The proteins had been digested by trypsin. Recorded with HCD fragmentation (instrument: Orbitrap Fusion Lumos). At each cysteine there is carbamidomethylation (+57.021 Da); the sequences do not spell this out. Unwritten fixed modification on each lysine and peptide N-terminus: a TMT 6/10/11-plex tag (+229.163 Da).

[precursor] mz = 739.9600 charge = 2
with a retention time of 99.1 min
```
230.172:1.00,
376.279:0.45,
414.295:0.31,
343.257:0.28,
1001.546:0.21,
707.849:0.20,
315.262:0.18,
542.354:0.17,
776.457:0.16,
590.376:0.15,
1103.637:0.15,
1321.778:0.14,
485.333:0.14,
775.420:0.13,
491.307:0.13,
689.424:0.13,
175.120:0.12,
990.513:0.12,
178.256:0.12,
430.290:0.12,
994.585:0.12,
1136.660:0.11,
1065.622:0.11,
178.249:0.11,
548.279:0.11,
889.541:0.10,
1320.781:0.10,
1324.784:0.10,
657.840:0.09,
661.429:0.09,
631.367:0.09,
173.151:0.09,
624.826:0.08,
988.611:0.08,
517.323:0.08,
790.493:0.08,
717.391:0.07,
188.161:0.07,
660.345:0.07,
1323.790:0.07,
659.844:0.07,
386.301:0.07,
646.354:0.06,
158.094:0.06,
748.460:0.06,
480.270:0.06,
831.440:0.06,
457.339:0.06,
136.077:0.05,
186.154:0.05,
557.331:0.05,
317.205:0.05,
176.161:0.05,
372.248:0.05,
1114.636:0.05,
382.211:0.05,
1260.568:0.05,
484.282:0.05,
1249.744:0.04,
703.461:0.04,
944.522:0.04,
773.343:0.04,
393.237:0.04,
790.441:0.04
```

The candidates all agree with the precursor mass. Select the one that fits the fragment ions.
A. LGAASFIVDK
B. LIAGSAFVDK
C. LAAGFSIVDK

Pick C, LAAGFSIVDK. Count of matched b and y ions: 11 for A, 8 for B and 17 for C.

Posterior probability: 0.99
Explained peaks:
376.279,y1
491.307,y2
590.376,y3
703.461,y4
790.493,y5
994.585,y7
1065.622,y8
1136.660,y9
343.257,b1
414.295,b2
485.333,b3
542.354,b4
689.424,b5
776.457,b6
889.541,b7
988.611,b8
1103.637,b9
315.262,a1
386.301,a2
457.339,a3
661.429,a5
748.460,a6
230.172,whole tag